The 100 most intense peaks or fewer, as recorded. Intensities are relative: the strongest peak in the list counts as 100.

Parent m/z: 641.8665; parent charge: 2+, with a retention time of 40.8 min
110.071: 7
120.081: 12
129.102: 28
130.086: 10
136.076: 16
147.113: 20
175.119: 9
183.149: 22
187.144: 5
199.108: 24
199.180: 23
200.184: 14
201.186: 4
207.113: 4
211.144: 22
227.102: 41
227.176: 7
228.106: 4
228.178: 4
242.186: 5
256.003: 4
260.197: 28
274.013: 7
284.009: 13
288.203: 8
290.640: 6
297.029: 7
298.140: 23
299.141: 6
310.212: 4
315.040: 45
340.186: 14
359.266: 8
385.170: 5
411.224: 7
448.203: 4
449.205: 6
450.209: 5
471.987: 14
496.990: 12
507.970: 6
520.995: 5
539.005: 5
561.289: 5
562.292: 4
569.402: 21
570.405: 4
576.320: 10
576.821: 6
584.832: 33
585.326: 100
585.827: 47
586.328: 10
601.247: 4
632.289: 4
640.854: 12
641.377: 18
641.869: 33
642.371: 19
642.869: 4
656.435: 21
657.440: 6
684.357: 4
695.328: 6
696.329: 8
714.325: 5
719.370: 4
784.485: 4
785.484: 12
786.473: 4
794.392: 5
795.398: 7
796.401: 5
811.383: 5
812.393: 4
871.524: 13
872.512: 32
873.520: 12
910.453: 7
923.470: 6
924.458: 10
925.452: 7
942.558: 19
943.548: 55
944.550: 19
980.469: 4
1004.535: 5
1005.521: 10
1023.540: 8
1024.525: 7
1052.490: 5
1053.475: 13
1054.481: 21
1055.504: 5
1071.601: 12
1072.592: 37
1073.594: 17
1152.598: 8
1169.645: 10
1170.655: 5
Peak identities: y1-H2O at 129.102, y1-NH3 at 130.086, y1 at 147.113, a2 at 183.149, internal PE-CO at 199.108, b2 at 211.144, internal PE at 227.102, internal PE isotope at 228.106, y2-H2O at 242.186, y2 at 260.197, internal PEA at 298.140, internal PEA isotope at 299.141, internal PLV at 310.212, b3 at 340.186, y3 at 359.266, internal PEAS at 385.170, b4 at 411.224, y5 at 569.402, y5 isotope at 570.405, y11-H2O++ at 576.320, y11-H2O++ isotope at 576.821, y11++ at 585.326, y11++ isotope at 585.827, y11++ 2nd isotope at 586.328, internal PEASQ[Deamidated]S at 601.247, p++ at 641.869, p++ isotope at 642.371, p++ 2nd isotope at 642.869, y6 at 656.435, y6 isotope at 657.440, b7-H2O at 696.329, b7 at 714.325, y7 at 785.484, b8 at 811.383, b8 isotope at 812.393, y8 at 872.512, y8 isotope at 873.520, b9 at 924.458, y9 at 943.548, y9 isotope at 944.550, b10-H2O at 1005.521, b10 at 1023.540, y10 at 1072.592, y10 isotope at 1073.594, y11 at 1169.645, y11 isotope at 1170.655
Possible identities:
* LPEASQ[Deamidated]SPLVLK: 0.99
Elemental formula: C58H99N13O19
Protein: Metastasis-associated protein MTA1 (MTA1, Q13330)
Position in protein: 516-527
Taxon: Homo sapiens
Order not shown by the fragments: none

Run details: The sample was obtained from Homo sapiens. The peptides come from proteins digested with trypsin. Fragmentation by HCD.